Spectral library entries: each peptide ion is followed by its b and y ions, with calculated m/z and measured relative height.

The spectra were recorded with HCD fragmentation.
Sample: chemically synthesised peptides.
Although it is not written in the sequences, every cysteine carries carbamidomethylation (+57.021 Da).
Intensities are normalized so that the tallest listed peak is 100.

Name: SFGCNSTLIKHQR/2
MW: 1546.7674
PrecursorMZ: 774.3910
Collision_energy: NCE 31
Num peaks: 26
175.119 28 y1
235.108 23 b2
292.129 14 b3
303.178 38 y2
440.236 93 y3
452.160 7 b4
491.793 3 y8++
548.815 12 y9++
566.203 7 b5
568.331 98 y4
628.830 24 y10++
653.235 4 b6
657.341 100 y11++
681.415 60 y5
730.875 18 y12++
794.500 44 y6
867.367 4 b8
895.547 43 y7
980.451 6 b9
982.579 46 y8
1096.622 46 y9
1108.546 3 b10
1245.604 2 b11
1256.653 8 y10
1313.674 38 y11
1373.663 6 b12

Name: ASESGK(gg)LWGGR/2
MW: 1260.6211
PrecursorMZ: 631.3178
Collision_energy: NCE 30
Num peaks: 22
159.076 22 b2
175.119 8 y1
232.140 11 y2
288.119 8 b3
289.162 94 y3
375.151 6 b4
415.735 8 y6++
432.173 2 b5
444.246 8 y7++
475.241 100 y4
487.762 30 y8++
552.283 16 y9++
588.325 93 y5
595.799 28 y10++
674.310 13 b6
787.394 13 b7
830.463 24 y6
887.485 76 y7
973.474 10 b8
974.517 98 y8
1103.559 21 y9
1190.591 4 y10

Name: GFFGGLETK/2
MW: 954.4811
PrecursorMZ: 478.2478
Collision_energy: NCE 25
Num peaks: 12
147.113 2 y1
205.097 35 b2
248.160 9 y2
352.166 5 b3
376.203 45 y7++
377.203 3 y3
409.187 2 b4
449.737 2 y8++
490.287 2 y4
547.309 14 y5
604.330 78 y6
751.398 100 y7

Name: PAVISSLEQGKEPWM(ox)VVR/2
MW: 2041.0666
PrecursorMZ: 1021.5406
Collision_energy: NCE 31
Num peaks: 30
169.097 50 b2
175.119 21 y1
268.166 100 b3
274.187 5 y2
373.256 7 y3
381.250 26 b4
468.282 10 b5
555.314 7 b6
668.398 5 b7
744.387 5 y12++
787.903 7 y13++
797.440 14 b8
803.423 45 y6
831.419 12 y14++
887.961 14 y15++
925.499 10 b9
932.466 21 y7
937.496 10 y16++
973.014 2 y17++
982.520 7 b10
1060.561 7 y8
1110.615 7 b11
1117.582 29 y9
1239.658 24 b12
1245.641 24 y10
1374.683 26 y11
1487.767 12 y12
1574.800 14 y13
1661.832 26 y14
1774.916 7 y15

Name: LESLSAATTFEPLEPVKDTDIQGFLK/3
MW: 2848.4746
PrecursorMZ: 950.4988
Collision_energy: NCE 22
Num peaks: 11
243.134 50 b2
850.467 25 y15++
874.452 100 b9
914.988 25 y16++
988.522 50 y17++
1039.046 50 y18++
1089.570 100 y19++
1125.089 100 y20++
1160.607 75 y21++
1204.123 100 y22++
1304.181 50 y24++

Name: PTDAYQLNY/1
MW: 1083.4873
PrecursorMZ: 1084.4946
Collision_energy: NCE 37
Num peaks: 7
182.081 1 y1
199.108 14 b2
296.124 33 y2
314.135 100 b3
385.172 73 b4
548.235 14 b5
676.294 5 b6

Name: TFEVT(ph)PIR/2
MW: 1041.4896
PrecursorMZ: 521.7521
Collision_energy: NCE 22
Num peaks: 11
175.119 6 y1
249.123 62 b2
378.166 26 b3
385.256 18 y3
397.694 8 y6++
471.228 22 y7++
477.234 7 b4
566.270 16 y4
665.338 35 y5
794.381 100 y6
941.449 3 y7

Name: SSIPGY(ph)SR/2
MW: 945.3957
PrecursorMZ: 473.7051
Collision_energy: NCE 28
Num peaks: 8
175.071 3 b2
175.119 4 y1
330.131 71 y5++
386.673 2 y6++
505.181 1 y3
562.202 10 y4
659.255 100 y5
772.339 1 y6

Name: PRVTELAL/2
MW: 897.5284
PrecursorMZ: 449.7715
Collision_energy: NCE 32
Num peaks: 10
132.102 49 y1
203.139 23 y2
254.161 6 b2
292.164 10 b5++
348.706 5 b6++
353.230 1 b3
454.277 5 b4
583.320 100 b5
696.404 77 b6
767.441 48 b7